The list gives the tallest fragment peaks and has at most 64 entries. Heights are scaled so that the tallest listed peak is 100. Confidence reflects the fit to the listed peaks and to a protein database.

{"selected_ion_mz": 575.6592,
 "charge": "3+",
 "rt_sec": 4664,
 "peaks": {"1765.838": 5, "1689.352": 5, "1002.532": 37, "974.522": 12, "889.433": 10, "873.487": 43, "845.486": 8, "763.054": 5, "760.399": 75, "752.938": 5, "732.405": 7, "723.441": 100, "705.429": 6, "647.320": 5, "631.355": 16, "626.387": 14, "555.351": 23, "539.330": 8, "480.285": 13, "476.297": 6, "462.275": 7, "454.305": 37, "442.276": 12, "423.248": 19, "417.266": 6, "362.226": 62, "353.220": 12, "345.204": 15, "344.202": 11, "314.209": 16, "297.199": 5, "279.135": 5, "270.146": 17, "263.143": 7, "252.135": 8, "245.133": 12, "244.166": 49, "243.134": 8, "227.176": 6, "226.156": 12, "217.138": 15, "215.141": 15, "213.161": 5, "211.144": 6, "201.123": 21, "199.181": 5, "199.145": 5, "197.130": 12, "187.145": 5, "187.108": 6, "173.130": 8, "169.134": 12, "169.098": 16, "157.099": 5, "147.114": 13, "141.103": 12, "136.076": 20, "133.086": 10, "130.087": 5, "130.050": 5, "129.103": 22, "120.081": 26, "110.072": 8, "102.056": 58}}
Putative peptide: LFRVDELEPATPLPK (very strong, 99%)
Modified residues: none | Formula: C80H129N19O23 | Matched intensity: 69% | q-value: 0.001 | Protein: NADH dehydrogenase [ubiquinone] iron-sulfur protein 1, mitochondrial (AXG93_2423s1290, A0A176VNQ2) | Taxon: Marchantia polymorpha | Measured neutral mass: 1723.956 Da | Residues whose order the peaks leave open: L1-R3, V4-D5, P12-L13
Fragment assignments: 102.056 (Imm-E); 120.081 (Imm-F); 129.103 (y1-H2O); 130.087 (y1-NH3); 141.103 (internal-PA-CO); 147.114 (y1); 169.098 (internal-PA); 211.144 (internal-PL); 215.141 (internal-EL-CO); 226.156 (y2-H2O); 243.134 (internal-EL); 244.166 (y2); 252.135 (internal-PAT-H2O); 270.146 (internal-PAT); 353.220 (y7-H2O²⁺); 362.226 (y7²⁺); 417.266 (b3); 454.305 (y4); 480.285 (internal-PATPL); 555.351 (y5); 626.387 (y6); 631.355 (b5); 705.429 (y7-H2O); 723.441 (y7); 732.405 (b13-H2O²⁺); 760.399 (b6); 845.486 (a7); 873.487 (b7); 1002.532 (b8)

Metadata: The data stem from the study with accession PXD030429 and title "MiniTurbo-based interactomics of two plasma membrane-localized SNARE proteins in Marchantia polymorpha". Origin (species): Marchantia polymorpha. Cleavage enzyme: trypsin. The instrument was Q Exactive, and the fragmentation method was HCD.